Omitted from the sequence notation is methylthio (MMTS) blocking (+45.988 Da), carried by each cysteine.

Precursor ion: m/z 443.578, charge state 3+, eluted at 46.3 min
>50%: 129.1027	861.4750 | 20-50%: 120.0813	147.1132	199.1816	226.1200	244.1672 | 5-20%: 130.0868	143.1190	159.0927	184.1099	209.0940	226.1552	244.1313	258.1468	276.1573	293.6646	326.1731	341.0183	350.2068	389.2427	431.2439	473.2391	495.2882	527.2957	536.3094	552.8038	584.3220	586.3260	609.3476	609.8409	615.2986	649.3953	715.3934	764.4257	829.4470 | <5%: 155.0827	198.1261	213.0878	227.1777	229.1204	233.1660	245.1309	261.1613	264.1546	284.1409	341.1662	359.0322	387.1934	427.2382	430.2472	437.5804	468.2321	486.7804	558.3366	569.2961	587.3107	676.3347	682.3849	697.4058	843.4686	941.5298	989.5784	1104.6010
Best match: QMKPFLGPWPK 99%
Modifications: none
Monoisotopic mass: 1327.7111 Da
Explained intensity: 38%
Bond coverage: 7 of 10
Protein: Altered inheritance of mitochondria protein 9, mitochondrial (AIM9, P40053)
Position in protein: 328-338
Organism: Saccharomyces cerevisiae
Neutral mass: 1327.712 Da
Order not shown by the fragments: Q1-K3, P4-F5
Fragment annotation:
- 120.0813: F immonium
- 129.1027: y1-H2O
- 130.0868: y1-NH3
- 147.1132: y1
- 159.0927: W immonium
- 226.1552: y2-H2O
- 244.1672: y2
- 264.1546: y4++
- 430.2472: y3
- 437.5804: p-H2O+++
- 468.2321: b4-NH3
- 527.2957: y4
- 584.3220: y5
- 615.2986: b5-NH3
- 697.4058: y6
- 941.5298: y8
Probable co-eluting peptide: LLDKPDIFLEK/3 at m/z 444.26, with b2 227.1777, y2 276.1573, y3 389.2427, y4 536.3094, y5 649.3953, b6 682.3849, y6 764.4257, y7 861.4750, y8 989.5784, y9 1104.6010

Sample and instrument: Biological source: Saccharomyces cerevisiae. Proteolysis: trypsin.